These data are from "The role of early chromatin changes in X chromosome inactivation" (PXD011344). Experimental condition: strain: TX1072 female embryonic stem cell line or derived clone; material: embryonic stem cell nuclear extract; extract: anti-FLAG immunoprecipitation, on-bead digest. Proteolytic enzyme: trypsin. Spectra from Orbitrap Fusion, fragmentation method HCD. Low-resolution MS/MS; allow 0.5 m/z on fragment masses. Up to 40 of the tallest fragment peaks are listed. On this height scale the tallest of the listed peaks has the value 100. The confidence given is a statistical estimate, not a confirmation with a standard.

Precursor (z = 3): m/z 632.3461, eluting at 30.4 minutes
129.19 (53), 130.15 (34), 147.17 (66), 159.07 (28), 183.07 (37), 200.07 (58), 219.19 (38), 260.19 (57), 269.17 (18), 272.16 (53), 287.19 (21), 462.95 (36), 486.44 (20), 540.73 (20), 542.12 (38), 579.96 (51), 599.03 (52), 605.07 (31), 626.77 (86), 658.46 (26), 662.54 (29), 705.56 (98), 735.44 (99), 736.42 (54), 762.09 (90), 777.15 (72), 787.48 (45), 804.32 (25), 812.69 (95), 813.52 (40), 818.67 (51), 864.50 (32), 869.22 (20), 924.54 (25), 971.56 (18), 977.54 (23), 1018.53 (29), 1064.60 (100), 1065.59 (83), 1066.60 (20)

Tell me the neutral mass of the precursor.
It is 1894.016 Da, since (m/z − 1.00728) × 3 gives that value.

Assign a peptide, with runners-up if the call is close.
- TGLATKDGNLHEGDIILK - very high, 99%

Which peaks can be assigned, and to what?
129.19,y_1-H2O+
147.17,y_1+
159.07,b_2+
260.19,y_2+
272.16,b_3+
462.95,y_8++
486.44,y_4+ or b_10++
542.12,y_15+++
579.96,y_16+++
599.03,y_17+++
605.07,y_11++
658.46,y_6+
662.54,y_12++
705.56,b_14++
762.09,b_15++
777.15,y_14++
787.48,y_7+
812.69,y_15++
818.67,b_16++
869.22,y_16++
924.54,y_8+
971.56,b_10+

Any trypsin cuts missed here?
1 left uncut: after K6.